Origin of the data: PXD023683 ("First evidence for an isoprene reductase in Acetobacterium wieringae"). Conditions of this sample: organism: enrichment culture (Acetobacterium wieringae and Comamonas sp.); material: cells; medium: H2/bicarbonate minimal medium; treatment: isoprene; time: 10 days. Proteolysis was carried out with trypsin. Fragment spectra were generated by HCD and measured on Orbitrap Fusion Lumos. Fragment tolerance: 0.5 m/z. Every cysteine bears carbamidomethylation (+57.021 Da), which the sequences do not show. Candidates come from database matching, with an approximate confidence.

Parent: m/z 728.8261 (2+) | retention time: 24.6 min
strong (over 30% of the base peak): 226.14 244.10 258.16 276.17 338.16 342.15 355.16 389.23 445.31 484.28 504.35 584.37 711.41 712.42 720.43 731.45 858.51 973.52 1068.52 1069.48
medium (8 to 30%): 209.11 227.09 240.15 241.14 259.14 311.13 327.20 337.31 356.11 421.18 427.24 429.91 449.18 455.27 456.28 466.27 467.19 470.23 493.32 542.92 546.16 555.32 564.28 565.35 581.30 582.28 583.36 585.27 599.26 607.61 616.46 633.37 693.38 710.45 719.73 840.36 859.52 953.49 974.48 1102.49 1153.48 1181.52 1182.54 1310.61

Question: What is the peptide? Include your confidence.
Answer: [Gln->pyro-Glu]-QNEEDKPEDLEK (firm)

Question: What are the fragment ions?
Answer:
276.17 → y2 +EK
389.23 → y3 +L
504.35 → y4 +D
633.37 → y5 +E
858.51 → y7 +KP
429.91 → y7²⁺
973.52 → y8 +D
1102.49 → y9 +E
616.46 → y10²⁺ +E
226.14 → b2 +[Gln->pyro-Glu]-QN
355.16 → b3 +E
484.28 → b4 +E
599.26 → b5 +D
953.49 → b8 +KPE
1068.52 → b9 +D
1181.52 → b10 +L
1310.61 → b11 +E
258.16 → y2-H2O
209.11 → b2-NH3
338.16 → b3-NH3
466.27 → b4-H2O
467.19 → b4-NH3
581.30 → b5-H2O
582.28 → b5-NH3
327.20 → a3
719.73 → precursor-H2O²⁺
356.11 → b3 isotope
859.52 → y7 isotope
974.48 → y8 isotope
1069.48 → b9 isotope
1182.54 → b10 isotope

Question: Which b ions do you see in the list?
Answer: b2, b3, b4, b5, b8, b9, b10 and b11.

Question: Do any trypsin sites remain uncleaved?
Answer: It has none.

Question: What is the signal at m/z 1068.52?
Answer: m/z 1068.52 represents b9, namely the first 9 residues (QNEEDKPED), charge 1+.

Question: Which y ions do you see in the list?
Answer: y2, y3, y4, y5, y7, y8, y9 and y10.